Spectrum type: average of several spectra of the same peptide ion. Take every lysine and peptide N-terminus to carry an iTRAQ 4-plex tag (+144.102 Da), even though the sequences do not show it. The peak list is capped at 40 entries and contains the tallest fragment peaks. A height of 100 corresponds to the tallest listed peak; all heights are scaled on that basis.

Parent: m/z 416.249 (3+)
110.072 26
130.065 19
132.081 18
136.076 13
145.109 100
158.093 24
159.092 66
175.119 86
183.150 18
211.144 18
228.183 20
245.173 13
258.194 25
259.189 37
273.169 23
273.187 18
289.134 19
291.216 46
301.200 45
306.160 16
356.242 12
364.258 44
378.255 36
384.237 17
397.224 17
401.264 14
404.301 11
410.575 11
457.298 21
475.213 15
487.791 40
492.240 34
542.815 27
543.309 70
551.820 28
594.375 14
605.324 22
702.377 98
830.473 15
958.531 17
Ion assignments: 145.109 = whole tag, 158.093 = y(1)-NH3, 159.092 = W immonium, 175.119 = y(1), 183.150 = internal-PL-CO, 211.144 = internal-PL, 245.173 = a(1), 273.169 = b(1), 273.187 = b(2)++, 289.134 = y(2)-NH3, 306.160 = y(2), 378.255 = b(4)++, 397.224 = internal-PLW, 410.575 = prec-NH3+++, 475.213 = y(3)-NH3, 487.791 = y(6)++, 492.240 = y(3), 605.324 = y(4), 702.377 = y(5)
Putative IDs:
#1 QKPLWMR (almost certain, 99%)
Elemental formula: C52[13C]6H95N15[15N]2O11S
Calculated monoisotopic mass: 1245.7260 Da
Order not fixed by the main ion series: none

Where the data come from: Material from Plasmodium falciparum was analysed. Ions fragmented via HCD.